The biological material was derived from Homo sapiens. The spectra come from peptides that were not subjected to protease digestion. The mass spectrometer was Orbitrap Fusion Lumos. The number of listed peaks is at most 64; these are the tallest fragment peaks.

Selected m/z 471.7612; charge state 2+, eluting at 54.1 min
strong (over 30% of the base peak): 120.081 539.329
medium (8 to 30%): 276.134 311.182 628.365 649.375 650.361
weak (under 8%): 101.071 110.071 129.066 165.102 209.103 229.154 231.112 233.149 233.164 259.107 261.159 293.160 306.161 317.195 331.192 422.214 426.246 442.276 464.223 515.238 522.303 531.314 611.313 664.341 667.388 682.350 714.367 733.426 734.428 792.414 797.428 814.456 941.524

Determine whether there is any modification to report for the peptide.
No modification to report.

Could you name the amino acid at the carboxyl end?
Leucine or isoleucine (L/I).

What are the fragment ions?
229.154 y2, 442.276 y4, 539.329 y5, 667.388 y6, 814.456 y7, 129.066 b2, 276.134 b3, 714.367 b7, 522.303 y5-NH3, 650.361 y6-NH3, 797.428 y7-NH3, 101.071 a2, 311.182 PGR internal, 120.081 immonium F

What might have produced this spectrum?
- GAFQPGRPL (99%)

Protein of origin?
Protein THEMIS2 (THEMIS2, Q5TEJ8), residues 339 to 347.